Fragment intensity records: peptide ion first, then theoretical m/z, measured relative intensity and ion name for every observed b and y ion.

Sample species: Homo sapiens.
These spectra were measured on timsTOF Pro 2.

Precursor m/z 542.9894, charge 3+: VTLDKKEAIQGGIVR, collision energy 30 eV
mz 429.2344 abund 133 (b4), mz 443.2556 abund 204 (b8 2+), mz 444.2929 abund 510 (y4), mz 499.7977 abund 408 (b9 2+), mz 501.3144 abund 918 (y5), mz 535.8195 abund 530 (y10 2+), mz 599.8669 abund 265 (y11 2+), mz 629.3729 abund 560 (y6), mz 657.3804 abund 999 (y12 2+), mz 685.4243 abund 357 (b6),
mz 713.9225 abund 500 (y13 2+), mz 742.4570 abund 102 (y7), mz 764.4463 abund 102 (y14 2+), mz 813.4941 abund 214 (y8), mz 942.5367 abund 418 (y9), mz 998.5881 abund 438 (b9), mz 1070.6317 abund 102 (y10), mz 1198.7267 abund 285 (y11), mz 1313.7535 abund 102 (y12), mz 1353.7737 abund 102 (b13)

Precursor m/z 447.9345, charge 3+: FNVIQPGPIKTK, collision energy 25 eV
mz 248.1605 abund 181 (y2), mz 262.1186 abund 568 (b2), mz 322.2105 abund 431 (y6 2+), mz 361.1870 abund 517 (b3), mz 370.7369 abund 474 (y7 2+), mz 376.2554 abund 542 (y3), mz 474.2711 abund 86 (b4), mz 489.3395 abund 310 (y4), mz 491.3082 abund 568 (y9 2+), mz 540.8424 abund 431 (y10 2+),
mz 586.3923 abund 267 (y5), mz 602.3297 abund 215 (b5), mz 643.4138 abund 456 (y6), mz 740.4665 abund 999 (y7), mz 756.4039 abund 207 (b7), mz 868.5251 abund 276 (y8), mz 981.6091 abund 439 (y9)

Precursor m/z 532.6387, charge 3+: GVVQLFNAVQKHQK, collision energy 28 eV
mz 275.1714 abund 289 (y2), mz 384.2242 abund 460 (b4), mz 412.2303 abund 933 (y3), mz 419.7483 abund 644 (y7 2+), mz 476.7698 abund 999 (y8 2+), mz 540.3253 abund 447 (y4), mz 550.3040 abund 644 (y9 2+), mz 606.8460 abund 828 (y10 2+), mz 644.3766 abund 394 (b6), mz 661.3724 abund 539 (b12 2+),
mz 668.3839 abund 592 (y5), mz 670.8753 abund 421 (y11 2+), mz 720.4095 abund 789 (y12 2+), mz 767.4523 abund 145 (y6), mz 838.4894 abund 131 (y7), mz 952.5323 abund 315 (y8), mz 1099.6007 abund 302 (y9), mz 1212.6848 abund 171 (y10)

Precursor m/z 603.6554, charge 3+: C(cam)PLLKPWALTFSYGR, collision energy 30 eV
mz 371.1747 abund 999 (b3), mz 395.2037 abund 913 (y3), mz 482.2358 abund 307 (y4), mz 483.7651 abund 682 (b8 2+), mz 484.2588 abund 394 (b4), mz 540.3071 abund 106 (b9 2+), mz 599.3062 abund 96 (y10 2+), mz 612.3538 abund 221 (b5), mz 629.3042 abund 874 (y5), mz 730.3519 abund 451 (y6),
mz 776.4377 abund 413 (y13 2+), mz 824.9641 abund 355 (y14 2+), mz 843.4359 abund 250 (y7), mz 914.4730 abund 250 (y8), mz 966.5229 abund 96 (b8), mz 1079.6071 abund 259 (b9), mz 1100.5524 abund 355 (y9), mz 1180.6547 abund 96 (b10), mz 1197.6051 abund 567 (y10)

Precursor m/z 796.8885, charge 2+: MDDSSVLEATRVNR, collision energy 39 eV
mz 536.1657 abund 215 (b5), mz 635.2341 abund 215 (b6), mz 716.4162 abund 862 (y6), mz 845.4588 abund 196 (y7), mz 958.5428 abund 705 (y8), mz 1205.5466 abund 255 (b11), mz 1418.6580 abund 999 (b13)

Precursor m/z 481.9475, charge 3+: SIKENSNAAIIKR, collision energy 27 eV
mz 303.2139 abund 299 (y2), mz 336.2318 abund 227 (y6 2+), mz 416.2980 abund 60 (y3), mz 458.2609 abund 323 (b4), mz 493.7907 abund 215 (y9 2+), mz 529.3820 abund 455 (y4), mz 600.4191 abund 999 (y5), mz 622.3595 abund 263 (y11 2+), mz 659.3359 abund 293 (b6), mz 671.4563 abund 150 (y6),
mz 773.3788 abund 138 (b7), mz 785.4992 abund 401 (y7), mz 872.5312 abund 60 (y8)

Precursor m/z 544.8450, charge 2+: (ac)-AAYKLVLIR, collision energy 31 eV
mz 288.2030 abund 202 (y2), mz 401.2871 abund 202 (y3), mz 500.3555 abund 386 (y4), mz 613.4396 abund 999 (y5), mz 688.4028 abund 133 (b6), mz 741.5345 abund 278 (y6), mz 801.4869 abund 443 (b7), mz 904.5978 abund 310 (y7)

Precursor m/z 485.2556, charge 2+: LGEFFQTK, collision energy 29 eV
mz 248.1605 abund 571 (y2), mz 300.1554 abund 296 (b3), mz 376.2191 abund 714 (y3), mz 523.2875 abund 230 (y4), mz 594.2922 abund 296 (b5), mz 670.3559 abund 999 (y5), mz 799.3985 abund 483 (y6), mz 856.4199 abund 812 (y7)

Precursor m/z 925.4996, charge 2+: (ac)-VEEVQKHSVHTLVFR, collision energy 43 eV
mz 322.1874 abund 415 (y2), mz 400.1714 abund 509 (b3), mz 421.2558 abund 999 (y3), mz 499.2399 abund 452 (b4), mz 534.3398 abund 226 (y4), mz 772.4464 abund 245 (y6), mz 958.5469 abund 189 (y8), mz 1095.6058 abund 471 (y9), mz 1316.6593 abund 547 (b11), mz 1429.7434 abund 189 (b12),
mz 1528.8118 abund 528 (b13)